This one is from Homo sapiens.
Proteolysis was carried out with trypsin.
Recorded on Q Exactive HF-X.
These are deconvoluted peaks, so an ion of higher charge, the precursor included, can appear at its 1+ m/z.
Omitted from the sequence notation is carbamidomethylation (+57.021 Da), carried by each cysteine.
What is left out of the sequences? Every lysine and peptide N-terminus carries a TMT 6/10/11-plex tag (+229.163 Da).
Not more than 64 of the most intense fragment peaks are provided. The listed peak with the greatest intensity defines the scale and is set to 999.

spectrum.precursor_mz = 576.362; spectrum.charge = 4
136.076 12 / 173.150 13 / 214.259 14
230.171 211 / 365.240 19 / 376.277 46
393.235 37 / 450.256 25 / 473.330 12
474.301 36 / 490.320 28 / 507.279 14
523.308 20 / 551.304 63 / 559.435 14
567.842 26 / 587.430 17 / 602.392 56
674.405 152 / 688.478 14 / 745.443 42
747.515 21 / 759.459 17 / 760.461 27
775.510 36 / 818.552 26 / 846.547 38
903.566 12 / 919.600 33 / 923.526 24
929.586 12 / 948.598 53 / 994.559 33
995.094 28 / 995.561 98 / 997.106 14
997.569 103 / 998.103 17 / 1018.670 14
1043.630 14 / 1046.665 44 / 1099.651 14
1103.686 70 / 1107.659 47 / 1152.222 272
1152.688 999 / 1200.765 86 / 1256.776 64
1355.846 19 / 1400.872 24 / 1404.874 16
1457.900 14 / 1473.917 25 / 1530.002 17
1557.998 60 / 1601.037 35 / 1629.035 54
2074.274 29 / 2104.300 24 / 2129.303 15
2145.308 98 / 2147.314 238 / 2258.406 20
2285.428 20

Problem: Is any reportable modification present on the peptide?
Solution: Negative.

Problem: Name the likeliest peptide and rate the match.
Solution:
1) KTSATVGPKAPSGGK, 0.99

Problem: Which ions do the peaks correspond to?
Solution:
whole tag	230.17
y1	376.28
b5(2+)	474.30
y3	490.32
a1	559.44
b1	587.43
y5	674.41
b2	688.48
y6	745.44
a3	747.52
b3	775.51
a4	818.55
b4	846.55
b5-H2O	929.59
a6	1018.67
b6	1046.67
b7	1103.69
y9	1256.78
y10	1355.85
a9	1530.00
b9	1558.00
a10	1601.04
b10	1629.04

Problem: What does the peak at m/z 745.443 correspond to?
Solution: m/z 745.443 is due to y6, that is, the last 6 residues (APSGGK), charge 1+.

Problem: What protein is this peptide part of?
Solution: Histone H2AX (H2AX, P16104), residues 120 to 134.